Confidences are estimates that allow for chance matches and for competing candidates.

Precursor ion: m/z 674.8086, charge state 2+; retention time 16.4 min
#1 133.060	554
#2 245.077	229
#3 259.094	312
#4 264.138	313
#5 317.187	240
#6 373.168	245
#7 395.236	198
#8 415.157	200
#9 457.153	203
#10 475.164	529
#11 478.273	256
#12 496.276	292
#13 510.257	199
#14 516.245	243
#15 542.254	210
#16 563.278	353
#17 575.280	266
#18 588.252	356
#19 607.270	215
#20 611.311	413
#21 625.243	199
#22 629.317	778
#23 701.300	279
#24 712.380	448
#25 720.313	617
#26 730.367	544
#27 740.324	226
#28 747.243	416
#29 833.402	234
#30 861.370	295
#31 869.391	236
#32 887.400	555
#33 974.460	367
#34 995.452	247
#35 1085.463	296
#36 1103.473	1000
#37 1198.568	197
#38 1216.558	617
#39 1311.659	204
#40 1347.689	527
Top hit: TDPTTLTDEEIN 0.99
Calculated mass: 1347.6042 Da
Precursor error: -1.1 ppm
Backbone bonds with an ion: 6 of 11
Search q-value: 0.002
Source protein: C-1-tetrahydrofolate synthase, cytoplasmic (MTHFD1, P11586)
Position in protein: 505-516
Taxon: Homo sapiens
Measured neutral mass: 1347.603 Da
Peaks accounted for:
1103.47 b10
629.32 b6
720.31 y6
1216.56 b11
133.06 y1
730.37 b7
475.16 int. TDEE
712.38 b7-18
611.31 b6-18
974.46 b9
259.09 int. EE
1085.46 b10-18
516.25 b5
833.40 y7
245.08 int. DE
1198.57 b11-18

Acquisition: Source species: Homo sapiens. Recorded for this sample: run type: fraction series; strain: IHW09093; material: HLA-homozygous B lymphoblastoid cells; medium: RPMI with 15% fetal bovine serum and sodium pyruvate; extract: HLA-DQ-bound peptides (SPVL3 antibody affinity eluate); fraction: RP-HPLC fraction 18. No enzymatic digestion preceded the measurement of these peptides. Acquired on TripleTOF 5600.